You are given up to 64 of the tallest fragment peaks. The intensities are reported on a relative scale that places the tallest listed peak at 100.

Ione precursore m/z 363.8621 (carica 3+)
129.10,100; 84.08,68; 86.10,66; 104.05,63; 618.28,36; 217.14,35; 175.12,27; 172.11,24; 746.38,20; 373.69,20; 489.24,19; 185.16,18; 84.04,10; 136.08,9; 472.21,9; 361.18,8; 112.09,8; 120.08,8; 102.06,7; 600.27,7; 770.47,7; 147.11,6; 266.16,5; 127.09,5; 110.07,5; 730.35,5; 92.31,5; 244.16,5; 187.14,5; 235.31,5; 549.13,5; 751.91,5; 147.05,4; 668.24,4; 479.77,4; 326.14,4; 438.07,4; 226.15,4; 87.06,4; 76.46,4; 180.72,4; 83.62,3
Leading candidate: MLVKEQGER (near certain)
Mods: none | Monoisotopic mass: 1088.5648 Da | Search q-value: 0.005 | Organism: Mus musculus
Assignments:
m/z 84.04: imm E-H2O
m/z 84.08: imm K-NH3
m/z 86.10: imm L/I
m/z 102.06: imm E
m/z 104.05: imm M
m/z 112.09: imm R-NH3
m/z 175.12: y1+
m/z 217.14: a2+
m/z 361.18: y3+
m/z 373.69: y6++
m/z 472.21: y4-NH3+
m/z 479.77: y8++
m/z 489.24: y4+
m/z 600.27: y5-H2O+
m/z 618.28: y5+
m/z 746.38: y6+

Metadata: Biological source: Mus musculus. Proteins were proteolysed with trypsin. MS instrument: Q Exactive.